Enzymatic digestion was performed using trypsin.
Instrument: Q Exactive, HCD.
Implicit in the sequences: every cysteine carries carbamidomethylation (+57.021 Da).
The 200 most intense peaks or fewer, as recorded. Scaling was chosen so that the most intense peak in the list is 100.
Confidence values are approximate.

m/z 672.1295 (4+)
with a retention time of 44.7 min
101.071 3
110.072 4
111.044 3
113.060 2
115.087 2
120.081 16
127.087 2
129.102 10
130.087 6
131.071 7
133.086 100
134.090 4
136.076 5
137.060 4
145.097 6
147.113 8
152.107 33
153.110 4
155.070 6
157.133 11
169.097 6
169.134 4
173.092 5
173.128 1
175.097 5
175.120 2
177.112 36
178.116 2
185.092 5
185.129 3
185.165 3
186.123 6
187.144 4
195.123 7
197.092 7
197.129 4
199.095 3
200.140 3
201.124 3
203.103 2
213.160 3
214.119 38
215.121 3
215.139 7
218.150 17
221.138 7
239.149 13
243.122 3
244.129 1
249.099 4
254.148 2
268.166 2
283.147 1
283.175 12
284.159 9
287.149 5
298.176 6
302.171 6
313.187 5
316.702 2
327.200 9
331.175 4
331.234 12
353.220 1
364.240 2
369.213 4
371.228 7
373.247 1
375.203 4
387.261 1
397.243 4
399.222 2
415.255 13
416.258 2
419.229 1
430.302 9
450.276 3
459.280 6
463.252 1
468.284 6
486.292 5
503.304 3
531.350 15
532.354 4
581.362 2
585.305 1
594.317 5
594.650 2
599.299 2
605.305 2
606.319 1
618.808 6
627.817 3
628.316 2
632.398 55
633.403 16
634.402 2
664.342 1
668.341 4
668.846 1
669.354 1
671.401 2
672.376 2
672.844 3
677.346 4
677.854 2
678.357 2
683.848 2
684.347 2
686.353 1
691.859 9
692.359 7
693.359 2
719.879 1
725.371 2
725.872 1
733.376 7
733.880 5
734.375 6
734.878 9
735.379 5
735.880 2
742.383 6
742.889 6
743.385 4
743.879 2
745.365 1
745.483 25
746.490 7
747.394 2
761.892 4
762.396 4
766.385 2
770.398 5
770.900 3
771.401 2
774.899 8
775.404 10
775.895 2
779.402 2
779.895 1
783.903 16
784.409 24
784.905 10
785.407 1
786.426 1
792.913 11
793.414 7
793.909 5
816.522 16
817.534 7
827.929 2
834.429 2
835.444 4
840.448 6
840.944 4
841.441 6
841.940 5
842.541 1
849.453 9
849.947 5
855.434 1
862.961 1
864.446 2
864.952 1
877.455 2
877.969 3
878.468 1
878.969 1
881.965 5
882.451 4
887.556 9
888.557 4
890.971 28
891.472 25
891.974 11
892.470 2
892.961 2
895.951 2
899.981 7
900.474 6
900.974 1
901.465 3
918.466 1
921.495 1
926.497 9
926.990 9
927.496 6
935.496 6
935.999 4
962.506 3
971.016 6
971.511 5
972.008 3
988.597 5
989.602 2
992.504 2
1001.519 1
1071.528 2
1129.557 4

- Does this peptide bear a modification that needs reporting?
  Yes, record crotonylation on K13.

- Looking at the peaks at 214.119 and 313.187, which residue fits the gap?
  gap=99.068; residue=valine (V); residue mass=99.068

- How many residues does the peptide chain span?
  It contains 26 residues.

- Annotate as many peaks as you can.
  y1 147.113; y2 218.150; y3 331.234; y4 430.302; y5 531.350; y6 632.398; y6^2+ 316.702; y7 745.483; y7^2+ 373.247; y8 816.522; y9 887.556; y10 988.597; b2 214.119; b3 313.187; b13^2+ 691.859; b14^2+ 742.383; b15^2+ 792.913; b16^2+ 849.453; b17^2+ 899.981; b18^2+ 935.496; b19^2+ 971.016; y1-18 129.102; y1-17 130.087; y2-18 200.140; y2-17 201.124; y7-18^2+ 364.240; y10-17^2+ 486.292; b2-17 197.092; b14-18^2+ 733.376; b15-18^2+ 783.903; b16-18^2+ 840.448; b17-18^2+ 890.971; b18-18^2+ 926.497; b19-17^2+ 962.506; a2 186.123; internal-TA-28 145.097; internal-AI-28 157.133; internal-TA 173.092; internal-TT-18 185.092; internal-AI 185.129; internal-VL-28 185.165; internal-TI-28 187.144; internal-TI-18 197.129; internal-TT 203.103; internal-VL 213.160; internal-TI 215.139; internal-TAA 244.129; internal-GK(cr) 254.148; internal-TTV-18 284.159; internal-K(cr)T 298.176; internal-TTV 302.171; internal-VGTI 371.228; internal-K(cr)TT 399.222; internal-ITTV 415.255; immonium H 110.072; b2 iso1 215.121; internal-ITTV iso1 416.258; y5 iso1 532.354; y6 iso1 633.403; y6 iso2 634.402; b13^2+ iso1 692.359; b14-18^2+ iso1 733.880; b14-18^2+ iso2 734.375; b14-18^2+ iso3 734.878; b14^2+ iso1 742.889; b14^2+ iso2 743.385; y7 iso1 746.490; b15-18^2+ iso1 784.409; b15-18^2+ iso2 784.905; b15-18^2+ iso3 785.407; b15^2+ iso1 793.414; b16-18^2+ iso1 840.944; b16-18^2+ iso2 841.441; b16-18^2+ iso3 841.940; y9 iso1 888.557; b17-18^2+ iso1 891.472; b17-18^2+ iso2 891.974; b17-18^2+ iso3 892.470; b18^2+ iso1 935.999; b19^2+ iso1 971.511; b19^2+ iso2 972.008; y10 iso1 989.602

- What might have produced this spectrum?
  VNVGTIGHVDHGK(cr)TTLTAAITTVLAK
Confidence: 0.90

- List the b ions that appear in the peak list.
  b2, b3, b13, b14, b15, b16, b17, b18 and b19.

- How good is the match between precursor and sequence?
  m/z (calc) = 672.1288; error = +1.0 ppm.